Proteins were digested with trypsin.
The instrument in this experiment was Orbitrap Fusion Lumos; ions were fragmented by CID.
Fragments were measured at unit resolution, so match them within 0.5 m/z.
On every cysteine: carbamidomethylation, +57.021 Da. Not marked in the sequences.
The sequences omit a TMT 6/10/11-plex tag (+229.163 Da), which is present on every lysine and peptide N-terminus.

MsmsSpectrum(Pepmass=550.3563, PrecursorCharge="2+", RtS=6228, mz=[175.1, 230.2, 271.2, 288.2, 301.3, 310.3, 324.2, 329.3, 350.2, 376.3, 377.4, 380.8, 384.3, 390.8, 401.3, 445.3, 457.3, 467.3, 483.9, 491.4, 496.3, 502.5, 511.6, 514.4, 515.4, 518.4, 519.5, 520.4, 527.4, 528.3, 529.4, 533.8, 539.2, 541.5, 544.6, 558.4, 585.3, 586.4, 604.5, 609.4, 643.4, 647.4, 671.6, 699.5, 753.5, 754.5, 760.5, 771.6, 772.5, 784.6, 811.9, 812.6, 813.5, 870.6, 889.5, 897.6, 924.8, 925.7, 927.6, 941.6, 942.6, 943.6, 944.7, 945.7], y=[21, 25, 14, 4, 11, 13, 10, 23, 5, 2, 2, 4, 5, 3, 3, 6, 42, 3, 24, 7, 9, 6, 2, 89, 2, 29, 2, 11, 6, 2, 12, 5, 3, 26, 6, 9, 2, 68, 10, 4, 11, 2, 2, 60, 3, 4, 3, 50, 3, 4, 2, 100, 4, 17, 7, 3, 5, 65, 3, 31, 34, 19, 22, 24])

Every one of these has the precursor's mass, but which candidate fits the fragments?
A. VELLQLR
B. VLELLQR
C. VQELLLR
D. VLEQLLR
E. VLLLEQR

VQELLLR, listed as C. b and y ions that find a matching peak: 7 for A, 5 for B, 12 for C, 9 for D and 4 for E.

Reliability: very high
Labelled peaks:
mz,ion
175.1,y1+
288.2,y2+
401.3,y3+
514.4,y4+
643.4,y5+
771.6,y6+
329.3,b1+
457.3,b2+
586.4,b3+
699.5,b4+
812.6,b5+
925.7,b6+
271.2,y2-NH3+
384.3,y3-NH3+
753.5,y6-H2O+
754.5,y6-NH3+
301.3,a1+
558.4,a3+
784.6,a5+
897.6,a6+
541.5,precursor-H2O++
515.4,y4+ isotope
772.5,y6+ isotope
813.5,b5+ isotope